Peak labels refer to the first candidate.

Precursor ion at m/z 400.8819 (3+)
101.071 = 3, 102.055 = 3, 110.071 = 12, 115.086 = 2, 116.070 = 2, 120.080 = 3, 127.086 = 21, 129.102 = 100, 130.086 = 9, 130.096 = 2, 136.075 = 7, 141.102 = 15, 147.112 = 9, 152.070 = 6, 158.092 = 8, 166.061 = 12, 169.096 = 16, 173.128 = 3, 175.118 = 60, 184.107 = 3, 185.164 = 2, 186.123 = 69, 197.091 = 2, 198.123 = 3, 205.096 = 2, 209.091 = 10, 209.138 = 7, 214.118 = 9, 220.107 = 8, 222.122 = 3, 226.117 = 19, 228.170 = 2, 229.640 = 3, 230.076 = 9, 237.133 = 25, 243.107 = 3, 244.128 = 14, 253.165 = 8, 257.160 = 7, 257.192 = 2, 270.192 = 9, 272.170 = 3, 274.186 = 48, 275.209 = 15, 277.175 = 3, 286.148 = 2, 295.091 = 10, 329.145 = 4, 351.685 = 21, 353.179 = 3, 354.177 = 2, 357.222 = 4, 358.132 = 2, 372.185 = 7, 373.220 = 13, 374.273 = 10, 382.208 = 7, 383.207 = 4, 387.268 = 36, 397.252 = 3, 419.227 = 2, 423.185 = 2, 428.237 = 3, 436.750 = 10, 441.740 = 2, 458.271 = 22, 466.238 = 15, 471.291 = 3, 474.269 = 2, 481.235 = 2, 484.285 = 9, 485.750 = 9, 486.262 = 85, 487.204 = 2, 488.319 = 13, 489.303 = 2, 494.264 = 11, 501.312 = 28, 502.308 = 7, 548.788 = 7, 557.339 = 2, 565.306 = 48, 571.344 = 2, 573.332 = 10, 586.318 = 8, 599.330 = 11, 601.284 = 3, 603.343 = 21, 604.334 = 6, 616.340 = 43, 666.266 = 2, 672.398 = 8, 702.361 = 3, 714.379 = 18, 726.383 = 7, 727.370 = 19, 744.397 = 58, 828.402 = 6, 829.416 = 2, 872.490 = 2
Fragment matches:
- 175.118: y1 +R
- 274.186: y2 +V
- 387.268: y3 +L
- 501.312: y4 +N
- 616.340: y5 +D
- 744.397: y6 +Q
- 872.490: y7 +K
- 436.750: y7++
- 494.264: y8++ +D
- 214.118: b2 +NV
- 329.145: b3 +D
- 158.092: y1-NH3
- 257.160: y2-NH3
- 484.285: y4-NH3
- 726.383: y6-H2O
- 727.370: y6-NH3
- 428.237: y7-NH3++
- 485.750: y8-NH3++
- 197.091: b2-NH3
- 186.123: a2
- 358.132: internal QDN
- 372.185: internal DKQ
- 101.071: Q immonium
Suggested sequence: NVDKQDNLVR - almost certain, 99%
Modified residues: none
Molecular formula: C49H85N17O18
Explained intensity: 37%
Cleavages seen: 8 of 9
From protein: Arginine repressor (argR, Q9KUT4)
Location: 3-12
Measured neutral mass: 1199.624 Da
Residues the ladder does not order: N1-V2

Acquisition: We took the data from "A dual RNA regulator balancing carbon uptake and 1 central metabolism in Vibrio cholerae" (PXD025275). The sample material stems from Vibrio cholerae O1 biovar El Tor str. N16961. Recorded for this sample: material: cell lysate immunoprecipitate; genotype: wild type with SPA-tagged vcdP over-expression plasmid; treatment: anti-FLAG pull-down; medium: LB; time: mid-log phase. Digest: trypsin. Measured on Q Exactive Plus (HCD).